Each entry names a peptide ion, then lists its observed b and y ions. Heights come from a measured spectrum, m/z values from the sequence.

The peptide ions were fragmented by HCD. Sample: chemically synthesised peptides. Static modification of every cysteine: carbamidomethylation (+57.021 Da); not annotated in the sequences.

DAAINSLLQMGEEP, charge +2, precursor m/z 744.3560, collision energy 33
116.0706 100 y(1)
187.0713 78 b(2)
245.1132 4 y(2)
258.1085 78 b(3)
371.1925 17 b(4)
485.2354 7 b(5)
572.2675 18 b(6)
685.3515 14 b(7)
798.4356 8 b(8)
926.4942 6 b(9)
1057.5347 7 b(10)
1114.5562 3 b(11)

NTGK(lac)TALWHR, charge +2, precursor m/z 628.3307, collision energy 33
175.1190 40 y(1)
216.0979 32 b(2)
273.1194 6 b(3)
312.1779 36 y(2)
392.2166 1 y(6)++
473.2354 7 b(4)
492.2747 9 y(7)++
498.2572 45 y(3)
520.7855 15 y(8)++
571.3093 14 y(9)++
574.2831 2 b(5)
611.3412 29 y(4)
645.3203 3 b(6)
682.3784 46 y(5)
783.4260 100 y(6)
983.5421 22 y(7)
1040.5636 78 y(8)
1081.5425 2 b(9)
1141.6113 3 y(9)

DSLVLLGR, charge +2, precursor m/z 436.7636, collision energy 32
175.1190 62 y(1)
203.0663 21 b(2)
229.6579 1 y(4)++
232.1404 17 y(2)
316.1503 18 b(3)
335.7342 1 y(6)++
345.2245 19 y(3)
415.2187 11 b(4)
458.3085 100 y(4)
528.3028 2 b(5)
557.3770 64 y(5)
641.3868 4 b(6)
670.4610 24 y(6)
757.4930 2 y(7)

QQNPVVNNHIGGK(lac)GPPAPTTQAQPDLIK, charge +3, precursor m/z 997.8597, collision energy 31
147.1128 90 y(1)
257.1244 85 b(2)
260.1969 5 y(2)
371.1674 15 b(3)
373.2809 23 y(3)
468.2201 11 b(4)
585.3607 100 y(5)
606.3351 10 y(11)++
666.3569 3 b(6)
713.4192 3 y(6)
738.9065 58 y(14)++
784.4564 12 y(7)
806.9131 14 b(15)++
894.4428 3 b(8)
912.5149 11 y(8)
990.0083 10 b(19)++
1013.5626 16 y(9)
1106.5897 36 y(21)++
1163.6111 6 y(22)++
1211.6631 77 y(11)
1311.2059 51 y(25)++
1379.7529 25 y(13)
1476.8057 51 y(14)
1515.7662 13 b(14)
1533.8271 34 y(15)
1790.9647 19 y(17)
1847.9862 13 y(18)

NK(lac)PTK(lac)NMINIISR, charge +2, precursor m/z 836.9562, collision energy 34
175.1190 32 y(1)
262.1510 5 y(2)
315.1663 43 b(2)
375.2350 10 y(3)
488.3191 5 y(4)
513.2667 9 b(4)
602.3621 11 y(5)
679.8766 15 y(11)++
715.4461 12 y(6)
846.4866 8 y(7)
960.5295 23 y(8)
1160.6456 13 y(9)
1261.6932 7 y(10)
1358.7461 100 y(11)

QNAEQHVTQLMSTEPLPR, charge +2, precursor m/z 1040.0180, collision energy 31
175.1190 100 y(1)
243.1088 19 b(2)
272.1717 48 y(2)
314.1459 34 b(3)
385.2558 69 y(3)
443.1885 12 b(4)
482.3085 85 y(4)
571.2471 12 b(5)
611.3511 14 y(5)
708.3060 35 b(6)
799.3674 19 b(14)++
799.4308 43 y(7)
807.3744 33 b(7)
818.9274 19 y(14)++
883.4487 3 y(15)++
904.4358 18 b(16)++
908.4221 7 b(8)
918.9673 15 y(16)++
930.4713 56 y(8)
975.9887 14 y(17)++
1036.4806 4 b(9)
1043.5554 14 y(9)
1149.5647 3 b(10)
1171.6140 19 y(10)
1272.6616 87 y(11)
1468.6849 19 b(13)
1597.7275 5 b(14)

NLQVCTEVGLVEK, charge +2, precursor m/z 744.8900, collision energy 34
147.1128 44 y(1)
228.1343 54 b(2)
276.1554 16 y(2)
356.1928 91 b(3)
375.2238 20 y(3)
455.2613 22 b(4)
488.3079 12 y(4)
545.3293 47 y(5)
644.3978 23 y(6)
773.4404 11 y(7)
874.4880 49 y(8)
1034.5187 100 y(9)
1133.5870 77 y(10)
1261.6456 25 y(11)

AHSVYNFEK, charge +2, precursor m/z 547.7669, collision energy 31
147.1128 56 y(1)
209.1033 100 b(2)
276.1554 12 y(2)
279.6372 1 b(5)++
296.1353 18 b(3)
350.6687 1 y(5)++
395.2037 2 b(4)
423.2238 4 y(3)
443.7189 1 y(7)++
512.2484 30 y(8)++
537.2667 7 y(4)
672.3100 9 b(6)
700.3301 15 y(5)
799.3985 16 y(6)
819.3784 3 b(7)
886.4305 47 y(7)
948.4210 2 b(8)
1023.4894 1 y(8)

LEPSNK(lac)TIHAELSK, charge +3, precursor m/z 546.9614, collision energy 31
147.1128 100 y(1)
234.1448 28 y(2)
243.1339 83 b(2)
342.6874 15 y(6)++
347.2289 74 y(3)
371.1925 4 b(6)++
399.2294 13 y(7)++
449.7533 4 y(8)++
546.7878 93 b(9)++
549.8113 6 y(9)++
606.8328 9 y(10)++
650.3488 44 y(11)++
684.3675 31 y(6)
698.8752 96 y(12)++
703.3698 35 b(12)++
797.4516 10 y(7)
842.4254 2 b(7)
898.4993 15 y(8)
1098.6154 7 y(9)
1163.6055 1 b(10)
1212.6583 4 y(10)
1299.6903 5 y(11)

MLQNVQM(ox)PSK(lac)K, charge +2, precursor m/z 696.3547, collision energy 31
147.1128 18 y(1)
245.1318 44 b(2)
347.2289 20 y(2)
373.1904 21 b(3)
434.2609 7 y(3)
453.2417 3 y(7)++
487.2333 21 b(4)
531.3137 100 y(4)
586.3018 8 b(5)
623.3019 1 b(10)++
630.8345 4 y(10)++
678.3491 40 y(5)
714.3604 3 b(6)
806.4077 55 y(6)
861.3958 2 b(7)
905.4761 14 y(7)
1019.5190 44 y(8)
1147.5776 9 y(9)
1260.6616 2 y(10)

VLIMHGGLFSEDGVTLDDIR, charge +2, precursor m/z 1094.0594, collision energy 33
175.1190 18 y(1)
213.1598 47 b(2)
288.2030 100 y(2)
326.2438 28 b(3)
403.2299 24 y(3)
457.2843 2 b(4)
518.2569 3 y(4)
594.3432 10 b(5)
631.3409 4 y(5)
651.3647 7 b(6)
708.3862 9 b(7)
732.3887 10 y(6)
821.4702 6 b(8)
831.4570 2 y(7)
865.9208 18 y(16)++
888.4785 46 y(8)
931.4411 6 y(17)++
968.5386 4 b(9)
987.9831 3 y(18)++
1003.5055 11 y(9)
1132.5481 6 y(10)
1184.6133 2 b(11)
1219.5801 21 y(11)
1299.6401 4 b(12)
1366.6486 20 y(12)
1455.7301 3 b(14)
1479.7325 5 y(13)
1536.7540 18 y(14)
1593.7755 53 y(15)
1730.8344 14 y(16)
1861.8749 5 y(17)